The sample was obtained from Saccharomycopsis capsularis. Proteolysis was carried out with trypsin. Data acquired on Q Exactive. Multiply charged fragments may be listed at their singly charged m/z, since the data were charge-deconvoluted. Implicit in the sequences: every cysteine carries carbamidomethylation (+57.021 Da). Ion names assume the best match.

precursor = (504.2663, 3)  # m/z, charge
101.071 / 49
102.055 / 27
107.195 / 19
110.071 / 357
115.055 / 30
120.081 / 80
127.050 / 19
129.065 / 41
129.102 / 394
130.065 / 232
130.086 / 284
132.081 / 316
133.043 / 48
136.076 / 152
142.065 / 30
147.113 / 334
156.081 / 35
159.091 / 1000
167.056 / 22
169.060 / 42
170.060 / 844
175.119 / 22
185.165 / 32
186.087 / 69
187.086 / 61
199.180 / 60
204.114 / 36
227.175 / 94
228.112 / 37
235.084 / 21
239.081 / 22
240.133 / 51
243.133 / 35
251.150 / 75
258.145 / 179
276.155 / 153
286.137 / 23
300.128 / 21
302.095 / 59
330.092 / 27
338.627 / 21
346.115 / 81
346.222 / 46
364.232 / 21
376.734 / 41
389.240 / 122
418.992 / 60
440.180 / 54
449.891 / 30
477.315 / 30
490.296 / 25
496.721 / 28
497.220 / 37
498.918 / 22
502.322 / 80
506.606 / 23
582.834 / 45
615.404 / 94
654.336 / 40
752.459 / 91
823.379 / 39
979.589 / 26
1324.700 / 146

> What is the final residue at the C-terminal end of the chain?
Lysine, symbol K.

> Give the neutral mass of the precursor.
1509.777 Da [(m/z − 1.00728) × 3].

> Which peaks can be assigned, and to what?
y1 = 147.113, y2 = 276.155, y3 = 389.240, y4 = 502.322, y5 = 615.404, y6 = 752.459, y6++ = 376.734, y8 = 979.589, y8++ = 490.296, y10++ = 582.834, y11 = 1324.700, y1-H2O = 129.102, y1-NH3 = 130.086, y2-H2O = 258.145, y11-NH3++ = 654.336, b7-NH3++ = 440.180, b8-NH3++ = 496.721, int. GQ = 186.087, int. LL-CO = 199.180, int. LL = 227.175, int. LE = 243.133, int. LH = 251.150, int. GQN = 300.128, int. CGQ = 346.115, int. LHL = 364.232, int. LHLL = 477.315, imm(Q) = 101.071, imm(E) = 102.055, imm(H) = 110.071, imm(C(cam)) = 133.043, imm(W) = 159.091

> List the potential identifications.
1) WCGQNLHLLLEK 99%

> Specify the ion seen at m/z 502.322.
m/z 502.322 is labelled y4, which refers to the last 4 residues (LLEK), charge 1+.

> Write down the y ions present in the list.
y1, y2, y3, y4, y5, y6, y8, y10 and y11.